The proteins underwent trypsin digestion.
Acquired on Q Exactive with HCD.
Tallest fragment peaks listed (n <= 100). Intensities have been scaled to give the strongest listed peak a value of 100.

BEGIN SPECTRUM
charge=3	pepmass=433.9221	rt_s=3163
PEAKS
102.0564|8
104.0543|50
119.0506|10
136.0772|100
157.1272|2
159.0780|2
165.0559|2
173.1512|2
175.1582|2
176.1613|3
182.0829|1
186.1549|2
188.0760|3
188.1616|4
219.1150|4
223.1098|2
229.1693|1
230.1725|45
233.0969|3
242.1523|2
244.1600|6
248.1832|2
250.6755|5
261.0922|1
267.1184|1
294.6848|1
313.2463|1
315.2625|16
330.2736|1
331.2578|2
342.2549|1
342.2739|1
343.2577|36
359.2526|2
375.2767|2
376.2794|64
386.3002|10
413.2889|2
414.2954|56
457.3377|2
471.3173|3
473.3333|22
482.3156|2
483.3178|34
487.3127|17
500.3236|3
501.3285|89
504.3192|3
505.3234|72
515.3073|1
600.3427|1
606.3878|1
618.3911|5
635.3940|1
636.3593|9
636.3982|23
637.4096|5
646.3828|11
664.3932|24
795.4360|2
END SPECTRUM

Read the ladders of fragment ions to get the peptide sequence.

The precursor m/z of 433.9221 at charge 3+ translates to a neutral mass of 1298.744 Da.

The y ions, taken from the C-terminus, build up from water plus a proton (19.018):
y1 376.2794: +357.2616 = K(+229.16)
y2 505.3234: +129.0440 = E
y3 636.3593: +131.0359 = M
Delta mass, final y ion to intact peptide (MH+): 663.39 = an unassigned stretch

b series from the N-terminal end, starting value H+ (1.007):
b1 343.2577: +342.2504 = L/I with the terminal +229.16
b2 414.2954: +71.0377 = A
b3 501.3285: +87.0331 = S
b4 664.3932: +163.0647 = Y
b5 795.4360: +131.0428 = M
Delta (MH+ - H2O - last b): 486.31 = a gap (could be E + K(+229.16), in either order)

So the match is [TMT6plex]-LASYMEK[TMT6plex], and its mass works out to 1298.731 Da. The ladders do not distinguish L from I.

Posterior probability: 99%
Fragment ions: 102.0564 = immonium E, 104.0543 = immonium M, 136.0772 = immonium Y, 159.0780 = int(AS), 230.1725 = whole tag, 233.0969 = int(ME-CO), 244.1600 = y2-H2O²⁺, 261.0922 = int(ME), 315.2625 = a1, 343.2577 = b1, 359.2526 = y1-NH3, 376.2794 = y1, 386.3002 = a2, 414.2954 = b2, 473.3333 = a3, 483.3178 = b3-H2O, 487.3127 = y2-H2O, 501.3285 = b3, 505.3234 = y2, 636.3593 = y3, 636.3982 = a4, 646.3828 = b4-H2O, 664.3932 = b4, 795.4360 = b5